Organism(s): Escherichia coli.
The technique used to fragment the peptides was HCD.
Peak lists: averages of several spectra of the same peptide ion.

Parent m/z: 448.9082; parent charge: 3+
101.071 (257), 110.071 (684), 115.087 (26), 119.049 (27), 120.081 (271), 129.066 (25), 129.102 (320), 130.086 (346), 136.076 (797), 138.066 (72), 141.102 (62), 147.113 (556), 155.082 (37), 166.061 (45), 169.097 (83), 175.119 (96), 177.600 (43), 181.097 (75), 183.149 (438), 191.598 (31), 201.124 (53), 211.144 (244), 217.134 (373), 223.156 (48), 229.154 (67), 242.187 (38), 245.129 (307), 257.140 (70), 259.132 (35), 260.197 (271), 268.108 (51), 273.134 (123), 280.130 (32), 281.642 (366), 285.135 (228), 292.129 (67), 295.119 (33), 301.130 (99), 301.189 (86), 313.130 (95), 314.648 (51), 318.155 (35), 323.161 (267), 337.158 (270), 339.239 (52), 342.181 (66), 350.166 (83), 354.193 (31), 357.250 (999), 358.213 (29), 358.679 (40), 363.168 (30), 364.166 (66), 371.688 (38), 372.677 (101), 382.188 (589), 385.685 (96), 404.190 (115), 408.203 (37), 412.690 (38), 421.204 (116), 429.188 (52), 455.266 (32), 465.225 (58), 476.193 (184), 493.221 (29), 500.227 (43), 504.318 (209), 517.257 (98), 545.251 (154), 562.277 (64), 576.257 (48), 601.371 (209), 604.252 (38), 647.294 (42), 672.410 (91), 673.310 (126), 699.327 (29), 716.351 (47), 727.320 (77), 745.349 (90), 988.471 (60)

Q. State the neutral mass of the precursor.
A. 1343.703 Da, calculated as (m/z − 1.00728) × 3.

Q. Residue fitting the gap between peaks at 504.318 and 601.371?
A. The interval measures 97.053 and matches proline (P), residue mass 97.053.

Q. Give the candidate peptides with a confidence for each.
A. PFHYQAPFPLK (0.99)

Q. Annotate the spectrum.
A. 147.11 y1, 260.20 y2, 357.25 y3, 504.32 y4, 601.37 y5, 301.19 y5^2, 672.41 y6, 245.13 b2, 382.19 b3, 191.60 b3^2, 545.25 b4, 673.31 b5, 337.16 b5^2, 372.68 b6^2, 421.20 b7^2, 988.47 b8, 129.10 y1-H2O, 130.09 y1-NH3, 242.19 y2-H2O, 339.24 y3-H2O, 727.32 b6-NH3, 412.69 b7-NH3^2, 217.13 a2, 354.19 a3, 517.26 a4, 141.10 int AP-CO, 169.10 int AP, 183.15 int PL-CO, 211.14 int PL, 257.14 int FH-CO, 273.13 int HY-CO, 285.14 int FH, 292.13 int YQ, 301.13 int HY, 342.18 int PFP, 358.21 int FPL, 363.17 int YQA, 429.19 int HYQ, 455.27 int PFPL, 500.23 int HYQA, 576.26 int FHYQ, 101.07 Q immonium, 110.07 H immonium, 120.08 F immonium, 136.08 Y immonium

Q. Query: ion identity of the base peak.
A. The peak at m/z 357.250 is y3: the last 3 residues (PLK), charge 1+.

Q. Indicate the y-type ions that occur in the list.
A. y1, y2, y3, y4, y5 and y6.